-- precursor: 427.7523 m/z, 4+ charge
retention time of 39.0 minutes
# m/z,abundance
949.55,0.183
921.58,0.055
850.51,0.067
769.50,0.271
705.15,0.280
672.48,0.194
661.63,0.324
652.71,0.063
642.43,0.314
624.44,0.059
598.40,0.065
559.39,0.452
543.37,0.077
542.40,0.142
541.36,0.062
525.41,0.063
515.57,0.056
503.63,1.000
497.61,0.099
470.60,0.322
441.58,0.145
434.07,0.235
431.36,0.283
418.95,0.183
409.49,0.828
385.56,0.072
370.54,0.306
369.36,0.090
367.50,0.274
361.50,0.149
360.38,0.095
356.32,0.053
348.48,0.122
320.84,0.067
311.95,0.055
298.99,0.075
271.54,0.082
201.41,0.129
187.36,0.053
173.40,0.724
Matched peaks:
360.38  y3 +KGR
431.36  y4 +A
559.39  y5 +Q
672.48  y6 +L
769.50  y7 +P
385.56  y7 2+
434.07  y8 2+ +P
661.63  y12 2+
441.58  y12 3+
705.15  y13 2+ +S
503.63  y14 3+ +V
320.84  b6 2+
542.40  y5-NH3
369.36  b4-H2O
921.58  b9-H2O
470.60  b9 2+ or y13 3+
Call: SIVSPRTTPPLQAKGR
Est. probability: 99%
Mods: none
Formula: C74H130N24O22
Monoisotopic mass: 1706.9792 Da
Matched intensity: 49%
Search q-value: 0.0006
Protein match: Myelin basic protein (MBP, A0ABM5GB13)

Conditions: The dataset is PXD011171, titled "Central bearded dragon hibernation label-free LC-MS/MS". The sample was obtained from Pogona vitticeps. Proteins were subjected to digestion with trypsin. For these measurements the instrument was Orbitrap Fusion Lumos. Fragment masses are of low resolution, good to about 0.5 m/z.